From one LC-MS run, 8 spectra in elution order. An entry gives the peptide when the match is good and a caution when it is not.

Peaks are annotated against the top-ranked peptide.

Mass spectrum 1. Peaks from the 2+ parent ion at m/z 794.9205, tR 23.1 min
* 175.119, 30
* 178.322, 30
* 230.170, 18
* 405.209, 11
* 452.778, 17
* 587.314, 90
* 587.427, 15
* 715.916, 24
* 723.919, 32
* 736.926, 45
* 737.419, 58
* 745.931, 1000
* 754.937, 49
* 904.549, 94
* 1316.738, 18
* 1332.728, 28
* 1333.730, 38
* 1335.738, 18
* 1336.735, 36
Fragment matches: {"y1": 175.12, "y3": 405.21, "b1": 587.43, "b4": 904.55, "b4^2": 452.78, "y5-H3PO4": 587.31, "b8-H3PO4": 1316.74, "p-H3PO4^2": 745.93, "cleaved tag": 230.17}
Possible peptides:
- [TMT6plex]-K[TMT6plex]TTDIS[Phospho]TER	98%
Backbone bonds with an ion: 4 of 8; Source protein: Titin (Ttn, A2ASS6); Species: Mus musculus; Stretches of unproven order: T2-D4, I5-S6, T7-E8

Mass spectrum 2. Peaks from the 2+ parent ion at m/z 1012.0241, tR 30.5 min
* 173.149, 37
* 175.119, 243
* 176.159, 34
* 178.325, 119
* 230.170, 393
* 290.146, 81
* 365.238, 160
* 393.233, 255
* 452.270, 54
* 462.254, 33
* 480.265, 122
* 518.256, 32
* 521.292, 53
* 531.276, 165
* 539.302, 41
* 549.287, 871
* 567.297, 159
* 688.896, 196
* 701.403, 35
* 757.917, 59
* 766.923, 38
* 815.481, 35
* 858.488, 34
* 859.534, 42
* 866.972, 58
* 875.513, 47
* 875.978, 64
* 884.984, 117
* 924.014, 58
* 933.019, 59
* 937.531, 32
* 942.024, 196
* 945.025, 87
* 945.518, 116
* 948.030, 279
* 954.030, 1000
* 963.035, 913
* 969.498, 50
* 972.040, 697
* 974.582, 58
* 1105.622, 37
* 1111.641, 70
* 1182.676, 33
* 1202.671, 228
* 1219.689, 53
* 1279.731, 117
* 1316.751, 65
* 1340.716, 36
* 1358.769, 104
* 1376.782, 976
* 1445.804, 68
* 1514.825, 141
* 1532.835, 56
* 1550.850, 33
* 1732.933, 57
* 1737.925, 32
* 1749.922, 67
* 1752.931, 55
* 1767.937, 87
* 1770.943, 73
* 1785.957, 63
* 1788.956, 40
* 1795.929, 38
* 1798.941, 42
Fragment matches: {"y1": 175.12, "y2": 290.15, "y4": 518.26, "y5": 875.51, "y6": 974.58, "y7": 1111.64, "y8": 1182.68, "y9": 1279.73, "y10": 1376.78, "y10^2": 688.90, "b1": 393.23, "b2": 480.27, "y5-NH3": 858.49, "y10-H2O": 1358.77, "y11-H3PO4": 1445.80, "y12-H3PO4": 1532.84, "y12-H3PO4^2": 766.92, "b2-H2O": 462.25, "b3-H3PO4": 549.29, "b12-H3PO4^2": 875.98, "a1": 365.24, "a2": 452.27, "p-H3PO4^2": 963.04, "int(K[TMT6plex]VED)": 701.40, "int(PPAHVK[TMT6plex])": 859.53, "cleaved tag": 230.17}
Possible peptides:
- [TMT6plex]-YSS[Phospho]PPAHVK[TMT6plex]VEDR	99%
Backbone bonds with an ion: 11 of 12; Source protein: Titin (Ttn, A2ASS6); Species: Mus musculus; Stretches of unproven order: V10-E11

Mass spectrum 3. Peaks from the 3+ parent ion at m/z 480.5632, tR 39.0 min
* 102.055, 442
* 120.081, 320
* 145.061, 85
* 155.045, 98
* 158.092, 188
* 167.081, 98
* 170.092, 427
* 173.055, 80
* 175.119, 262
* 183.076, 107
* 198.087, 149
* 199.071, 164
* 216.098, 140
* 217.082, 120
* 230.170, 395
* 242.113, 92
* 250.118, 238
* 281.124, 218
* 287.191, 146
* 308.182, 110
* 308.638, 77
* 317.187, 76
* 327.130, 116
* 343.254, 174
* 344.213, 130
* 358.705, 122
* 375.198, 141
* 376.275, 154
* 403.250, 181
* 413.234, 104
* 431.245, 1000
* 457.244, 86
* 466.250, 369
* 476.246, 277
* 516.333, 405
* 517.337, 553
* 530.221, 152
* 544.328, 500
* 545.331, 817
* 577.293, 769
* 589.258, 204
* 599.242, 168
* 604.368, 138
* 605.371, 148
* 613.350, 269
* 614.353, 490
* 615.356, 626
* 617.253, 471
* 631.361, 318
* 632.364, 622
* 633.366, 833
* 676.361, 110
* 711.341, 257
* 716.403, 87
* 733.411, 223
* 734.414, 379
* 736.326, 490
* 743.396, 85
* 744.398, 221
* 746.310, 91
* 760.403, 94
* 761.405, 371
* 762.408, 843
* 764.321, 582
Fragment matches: {"y1": 175.12, "y3": 375.20, "y4": 476.25, "y5": 577.29, "y6": 676.36, "b1": 287.19, "b2": 530.22, "b3": 617.25, "b4": 764.32, "y1-NH3": 158.09, "b3-H2O": 599.24, "b4-H2O": 746.31, "a3": 589.26, "a4": 736.33, "imm E": 102.06, "imm F": 120.08, "cleaved tag": 230.17}
Possible peptides:
- [TMT6plex]-GY[Phospho]SFVTTAER	99%
Backbone bonds with an ion: 8 of 9; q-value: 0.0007; Stretches of unproven order: A8-E9

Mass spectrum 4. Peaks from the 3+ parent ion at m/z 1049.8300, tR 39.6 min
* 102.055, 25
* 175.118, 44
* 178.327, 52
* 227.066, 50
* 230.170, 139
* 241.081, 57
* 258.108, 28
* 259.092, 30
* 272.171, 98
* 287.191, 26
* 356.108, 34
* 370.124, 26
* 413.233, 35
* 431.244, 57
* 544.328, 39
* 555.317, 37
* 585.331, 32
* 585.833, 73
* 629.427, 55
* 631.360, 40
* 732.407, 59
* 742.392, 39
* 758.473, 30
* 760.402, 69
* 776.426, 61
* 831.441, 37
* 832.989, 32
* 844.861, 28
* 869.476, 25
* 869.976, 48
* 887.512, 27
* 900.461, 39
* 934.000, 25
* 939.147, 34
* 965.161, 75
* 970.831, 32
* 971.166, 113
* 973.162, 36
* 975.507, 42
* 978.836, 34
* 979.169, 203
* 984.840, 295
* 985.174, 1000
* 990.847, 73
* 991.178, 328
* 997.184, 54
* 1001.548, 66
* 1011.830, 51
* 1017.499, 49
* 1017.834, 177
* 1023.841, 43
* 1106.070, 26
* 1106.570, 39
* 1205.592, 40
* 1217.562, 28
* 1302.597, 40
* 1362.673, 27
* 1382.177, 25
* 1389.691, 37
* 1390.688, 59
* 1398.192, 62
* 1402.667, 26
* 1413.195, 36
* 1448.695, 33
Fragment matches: {"y1": 175.12, "y2": 272.17, "y3": 629.43, "y4": 758.47, "b1": 287.19, "b3": 431.24, "b4": 544.33, "b5": 631.36, "b6": 760.40, "b7": 831.44, "b3-H2O": 413.23, "b6-H2O": 742.39, "b8-H2O": 900.46, "a6": 732.41, "imm E": 102.06, "cleaved tag": 230.17}
Possible peptides:
- [TMT6plex]-GGSISEASGEES[Phospho]VPLGDRGS[Phospho]QEK[TMT6plex]PR	45%
- [TMT6plex]-GGSISEAS[Phospho]GEESVPLGDRGS[Phospho]QEK[TMT6plex]PR	30%
- [TMT6plex]-GGSISEAS[Phospho]GEES[Phospho]VPLGDRGSQEK[TMT6plex]PR	25%
Source protein: Junctional sarcoplasmic reticulum protein 1 (Jsrp1, Q3MI48); Species: Mus musculus

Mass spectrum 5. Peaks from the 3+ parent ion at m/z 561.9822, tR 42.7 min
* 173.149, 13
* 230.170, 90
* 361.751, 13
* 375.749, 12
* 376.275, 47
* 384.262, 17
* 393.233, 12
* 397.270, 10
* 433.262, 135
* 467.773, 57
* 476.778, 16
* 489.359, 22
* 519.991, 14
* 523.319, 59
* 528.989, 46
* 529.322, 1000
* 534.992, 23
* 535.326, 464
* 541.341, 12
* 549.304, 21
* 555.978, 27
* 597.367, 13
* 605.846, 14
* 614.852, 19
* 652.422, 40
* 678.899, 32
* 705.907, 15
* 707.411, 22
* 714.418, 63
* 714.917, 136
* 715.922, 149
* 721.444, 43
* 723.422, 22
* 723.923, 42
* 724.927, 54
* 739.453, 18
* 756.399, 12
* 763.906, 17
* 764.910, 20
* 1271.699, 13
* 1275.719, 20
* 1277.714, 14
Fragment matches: {"y1": 376.28, "y2": 489.36, "y3": 652.42, "b1": 393.23, "b2^2": 375.75, "b3^2": 433.26, "y4-H3PO4": 721.44, "y6-H3PO4^2": 597.37, "b4-H3PO4^2": 467.77, "b5-H3PO4^2": 549.30, "b6-H3PO4^2": 605.85, "p-H3PO4^3": 529.32, "p-H2O^3": 555.98, "cleaved tag": 230.17}
Possible peptides:
- [TMT6plex]-YK[TMT6plex]DS[Phospho]YLK[TMT6plex]	99%
Backbone bonds with an ion: 6 of 6; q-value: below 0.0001; Source protein: Nebulin (Neb, A0A571BF58); Species: Mus musculus; Stretches of unproven order: none

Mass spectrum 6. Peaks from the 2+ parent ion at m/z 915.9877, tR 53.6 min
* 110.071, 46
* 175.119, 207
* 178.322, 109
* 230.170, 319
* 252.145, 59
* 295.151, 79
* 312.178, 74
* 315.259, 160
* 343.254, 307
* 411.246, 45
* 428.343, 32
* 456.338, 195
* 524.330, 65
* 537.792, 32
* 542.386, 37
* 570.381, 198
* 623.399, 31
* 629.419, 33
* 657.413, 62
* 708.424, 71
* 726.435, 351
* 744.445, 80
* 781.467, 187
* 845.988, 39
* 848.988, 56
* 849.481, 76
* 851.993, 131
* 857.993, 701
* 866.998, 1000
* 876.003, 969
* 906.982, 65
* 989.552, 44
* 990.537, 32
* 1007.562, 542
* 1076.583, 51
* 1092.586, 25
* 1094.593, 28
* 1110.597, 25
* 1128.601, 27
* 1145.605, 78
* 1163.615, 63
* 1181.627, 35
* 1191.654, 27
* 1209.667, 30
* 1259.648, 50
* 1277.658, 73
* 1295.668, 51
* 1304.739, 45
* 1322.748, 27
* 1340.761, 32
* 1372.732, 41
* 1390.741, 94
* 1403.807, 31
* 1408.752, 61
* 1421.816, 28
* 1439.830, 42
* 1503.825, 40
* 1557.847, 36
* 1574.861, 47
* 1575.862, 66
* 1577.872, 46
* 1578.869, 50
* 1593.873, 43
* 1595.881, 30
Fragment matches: {"y1": 175.12, "y2": 312.18, "y3": 411.25, "y4": 524.33, "y5": 623.40, "y7": 781.47, "y9": 1007.56, "b1": 343.25, "b2": 456.34, "b3": 570.38, "b4": 657.41, "y2-NH3": 295.15, "y9-H2O": 989.55, "y9-NH3": 990.54, "y10-H3PO4": 1076.58, "y11-H3PO4": 1163.62, "y12-H3PO4": 1277.66, "y13-H3PO4": 1390.74, "b5-H3PO4": 726.44, "b9-H3PO4": 1110.60, "b10-H3PO4": 1209.67, "b11-H3PO4": 1322.75, "b12-H3PO4": 1421.82, "a1": 315.26, "a2": 428.34, "a3": 542.39, "a4": 629.42, "p-H3PO4^2": 867.00, "p-H2O^2": 906.98, "imm H": 110.07, "cleaved tag": 230.17}
Possible peptides:
- [TMT6plex]-LLNSS[Phospho]PEGTVLVHR	98%
Backbone bonds with an ion: 11 of 13; Source protein: Uncharacterized protein C4orf54 homolog (E0CYV9); Species: Mus musculus; Stretches of unproven order: P6-E7, G8-T9

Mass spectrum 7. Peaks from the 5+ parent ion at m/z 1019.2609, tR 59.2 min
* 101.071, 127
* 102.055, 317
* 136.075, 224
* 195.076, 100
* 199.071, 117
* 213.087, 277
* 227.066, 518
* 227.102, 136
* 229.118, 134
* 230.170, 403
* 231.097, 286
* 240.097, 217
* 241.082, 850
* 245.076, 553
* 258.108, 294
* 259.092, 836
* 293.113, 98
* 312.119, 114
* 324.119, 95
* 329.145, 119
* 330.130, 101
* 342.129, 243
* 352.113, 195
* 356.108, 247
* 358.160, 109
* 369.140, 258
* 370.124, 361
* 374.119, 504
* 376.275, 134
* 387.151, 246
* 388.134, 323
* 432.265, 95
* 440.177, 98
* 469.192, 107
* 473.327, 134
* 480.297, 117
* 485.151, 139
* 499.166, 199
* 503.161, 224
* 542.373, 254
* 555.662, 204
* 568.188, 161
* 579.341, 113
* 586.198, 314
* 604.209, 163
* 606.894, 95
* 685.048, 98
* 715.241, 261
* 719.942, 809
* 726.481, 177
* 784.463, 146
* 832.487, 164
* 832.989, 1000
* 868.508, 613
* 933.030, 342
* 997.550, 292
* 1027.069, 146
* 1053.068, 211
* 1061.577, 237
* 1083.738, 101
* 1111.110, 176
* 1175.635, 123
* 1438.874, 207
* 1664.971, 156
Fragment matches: {"y1": 376.28, "y2": 473.33, "y4": 726.48, "y5": 1083.74, "y5^2": 542.37, "y6^2": 606.89, "y8": 1438.87, "y8^2": 719.94, "y8^3": 480.30, "y9^2": 784.46, "y10": 1664.97, "y10^2": 832.99, "y10^3": 555.66, "y11^2": 868.51, "y11^3": 579.34, "y12^2": 933.03, "y13^2": 997.55, "y14^2": 1061.58, "y15^2": 1111.11, "y16^2": 1175.64, "y14-NH3^2": 1053.07, "int(EEA-H2O)": 312.12, "int(EAQ)": 329.15, "int(EEA)": 330.13, "int(DEE-H2O)": 356.11, "int(VEE)": 358.16, "int(EEQ-H2O)": 369.14, "int(EEE-H2O)": 370.12, "int(DEE)": 374.12, "int(EEQ)": 387.15, "int(EEE)": 388.13, "imm Q": 101.07, "imm E": 102.06, "imm Y": 136.08, "cleaved tag": 230.17}
Possible peptides:
- [Acetyl]-MSDEETEQVEEQYEEEEEAQEEEVQEEAPEPEEK[TMT6plex]PRPK[TMT6plex]	90%
Backbone bonds with an ion: 14 of 37; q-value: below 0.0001; Source protein: Isoform B1e16 of Troponin T, fast skeletal muscle (Tnnt3, Q9QZ47-7); Species: Mus musculus; Stretches of unproven order: M1-E22, P31-E32, P35-R36

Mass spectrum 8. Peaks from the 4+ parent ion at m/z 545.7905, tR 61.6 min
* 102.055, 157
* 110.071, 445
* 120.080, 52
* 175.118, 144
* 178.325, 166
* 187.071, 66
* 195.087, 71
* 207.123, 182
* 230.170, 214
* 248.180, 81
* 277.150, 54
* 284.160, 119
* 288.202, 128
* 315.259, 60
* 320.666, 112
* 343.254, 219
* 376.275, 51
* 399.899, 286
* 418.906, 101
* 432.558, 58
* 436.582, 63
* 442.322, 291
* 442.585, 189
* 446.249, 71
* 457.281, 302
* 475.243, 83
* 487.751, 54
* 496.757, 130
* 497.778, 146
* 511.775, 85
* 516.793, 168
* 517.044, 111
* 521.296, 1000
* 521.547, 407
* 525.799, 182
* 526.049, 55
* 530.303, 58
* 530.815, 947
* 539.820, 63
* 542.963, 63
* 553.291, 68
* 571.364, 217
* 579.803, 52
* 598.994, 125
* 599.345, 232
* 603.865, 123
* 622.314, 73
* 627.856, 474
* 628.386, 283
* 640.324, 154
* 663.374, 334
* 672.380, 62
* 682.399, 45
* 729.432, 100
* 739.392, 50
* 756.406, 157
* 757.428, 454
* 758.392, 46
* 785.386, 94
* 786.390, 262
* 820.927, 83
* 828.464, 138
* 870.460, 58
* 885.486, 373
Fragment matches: {"y1": 175.12, "y2": 288.20, "y9^2": 579.80, "y10^3": 432.56, "y12^3": 475.24, "b1": 343.25, "b2": 442.32, "b3": 571.36, "b4": 628.39, "b5": 757.43, "b6": 828.46, "b7": 885.49, "b8^2": 511.78, "b13^3": 542.96, "y8-H3PO4^2": 457.28, "y9-H3PO4^2": 530.82, "y10-H3PO4^2": 599.35, "y11-H3PO4^2": 627.86, "y12-H3PO4^2": 663.37, "y14-H3PO4^2": 756.41, "y15-H3PO4^2": 820.93, "y16-H3PO4^2": 870.46, "a1": 315.26, "a5": 729.43, "p-H3PO4^4": 521.30, "int(EG)": 187.07, "int(GH)": 195.09, "imm E": 102.06, "imm H": 110.07, "imm F": 120.08, "cleaved tag": 230.17, "p-H3PO4^4 isotope": 521.55}
Possible peptides:
- [TMT6plex]-LVEGEAGHFLTSRVS[Phospho]LR	50%
- [TMT6plex]-LVEGEAGHFLTS[Phospho]RVSLR	30%
- [TMT6plex]-LVEGEAGHFLT[Phospho]SRVSLR	20%
Source protein: Stromal interaction molecule 1 (Stim1, A0A1B0GRA5); Species: Mus musculus

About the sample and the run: The sample analysed here came from Mus musculus. Conditions of this sample: strain: C57BL/6J; material: quadriceps muscle; extract: TiO2 phosphopeptide enrichment (acetyl-lysine flow-through); sex: female; mixed groups: young, aged, aged + Corylin, pooled reference. Peptides were generated by digestion with trypsin. Spectra were acquired on Orbitrap Fusion Lumos.